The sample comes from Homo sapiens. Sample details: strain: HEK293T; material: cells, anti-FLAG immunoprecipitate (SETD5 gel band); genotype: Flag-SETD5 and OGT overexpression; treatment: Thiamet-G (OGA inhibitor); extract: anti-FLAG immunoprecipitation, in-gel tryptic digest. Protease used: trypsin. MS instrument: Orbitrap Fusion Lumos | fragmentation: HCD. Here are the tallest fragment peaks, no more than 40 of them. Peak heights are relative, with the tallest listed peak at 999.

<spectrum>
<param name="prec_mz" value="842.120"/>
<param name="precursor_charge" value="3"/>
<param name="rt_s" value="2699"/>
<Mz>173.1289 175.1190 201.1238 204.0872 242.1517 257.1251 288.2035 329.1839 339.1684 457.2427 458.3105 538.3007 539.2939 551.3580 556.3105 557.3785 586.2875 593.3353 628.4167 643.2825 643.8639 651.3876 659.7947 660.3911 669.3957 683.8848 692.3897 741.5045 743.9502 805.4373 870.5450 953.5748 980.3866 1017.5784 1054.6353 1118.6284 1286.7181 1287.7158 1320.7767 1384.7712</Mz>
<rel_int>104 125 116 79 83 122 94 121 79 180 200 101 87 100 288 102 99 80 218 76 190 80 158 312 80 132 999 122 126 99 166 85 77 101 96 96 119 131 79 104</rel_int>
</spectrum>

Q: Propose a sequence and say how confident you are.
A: SIQQVLQTQDPPATM[Oxidation]ELAVAVLR
Posterior probability: 99%
Also possible: none

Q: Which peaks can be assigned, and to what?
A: y13++ at 692.3897 | y13-CH4SO++ at 660.3911 | b5 at 556.3105 | y6 at 628.4167 | y4 at 458.3105 | y12++ at 643.8639 | b4 at 457.2427 | y8 at 870.5450 | y12 isotope at 1287.7158 | y1 at 175.1190 | y7 at 741.5045 | internal QQ at 257.1251 | b3 at 329.1839 | y12 at 1286.7181 | b2 at 201.1238 | a2 at 173.1289 | y5 at 557.3785 | b5-H2O at 538.3007 | y9 at 1017.5784 | y10 at 1118.6284 | y10-CH4SO at 1054.6353 | y2 at 288.2035 | internal IQ at 242.1517 | b6 at 669.3957 | b6-H2O at 651.3876 | internal PPATM[Oxidation]E at 643.2825

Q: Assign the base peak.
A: m/z 692.3897: y13++, the last 13 residues (PPATMELAVAVLR), charge 2+.

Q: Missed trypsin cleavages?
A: None.